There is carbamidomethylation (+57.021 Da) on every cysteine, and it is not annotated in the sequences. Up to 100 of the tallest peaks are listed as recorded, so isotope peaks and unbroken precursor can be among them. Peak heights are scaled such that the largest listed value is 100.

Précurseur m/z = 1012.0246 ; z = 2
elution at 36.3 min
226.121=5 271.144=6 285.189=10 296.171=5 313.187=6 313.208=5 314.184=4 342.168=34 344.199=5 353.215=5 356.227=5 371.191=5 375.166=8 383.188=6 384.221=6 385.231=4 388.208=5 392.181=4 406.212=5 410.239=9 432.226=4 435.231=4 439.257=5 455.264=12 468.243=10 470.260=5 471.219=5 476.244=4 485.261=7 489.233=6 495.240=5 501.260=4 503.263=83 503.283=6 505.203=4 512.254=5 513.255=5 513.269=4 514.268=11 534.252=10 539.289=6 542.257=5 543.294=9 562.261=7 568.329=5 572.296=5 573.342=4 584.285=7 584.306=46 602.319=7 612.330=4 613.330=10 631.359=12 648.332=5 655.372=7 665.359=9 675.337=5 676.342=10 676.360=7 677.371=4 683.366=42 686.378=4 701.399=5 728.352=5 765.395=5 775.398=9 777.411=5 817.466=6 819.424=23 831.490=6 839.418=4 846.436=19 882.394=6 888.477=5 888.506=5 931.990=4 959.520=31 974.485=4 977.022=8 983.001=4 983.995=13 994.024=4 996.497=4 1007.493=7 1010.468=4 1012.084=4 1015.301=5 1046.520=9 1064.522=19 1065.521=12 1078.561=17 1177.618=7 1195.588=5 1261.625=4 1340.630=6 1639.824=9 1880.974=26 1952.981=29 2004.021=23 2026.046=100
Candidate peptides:
#1 AAGIAAEVYLGTSGMKPQMK: very high, 99%
Elemental formula: C88H147N23O27S2
Calculated monoisotopic mass: 2022.0278 Da
Precursor error: +3.4 ppm
Backbone bonds with an ion: 14 of 19
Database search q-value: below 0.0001
From protein: Histidine--tRNA ligase (hisS, Q9A2P3)
Residues: 407-426
Organism: Caulobacter vibrioides
Peak identities: 406.212 [y3] | 503.263 [y4] | 631.359 [y5] | 819.424 [y7] | 1007.493 [y9] | 1064.522 [y10] | 1177.618 [y11] | 1639.824 [y15] | 1880.974 [y18] | 313.187 [b4] | 384.221 [b5] | 455.264 [b6] | 584.306 [b7] | 683.366 [b8] | 846.436 [b9] | 959.520 [b10] | 1261.625 [b14] | 1046.520 [y10-18] | 931.990 [y18-18(2+)] | 665.359 [b8-18] | 285.189 [a4] | 356.227 [a5] | 371.191 [internal-AAEV] | 392.181 [internal-EVY] | 1065.521 [y10 13C]

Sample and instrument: The sample comes from Caulobacter vibrioides NA1000. The sample: strain: NA1000; material: whole cells. Digestion was done with trypsin. Run on timsTOF Pro.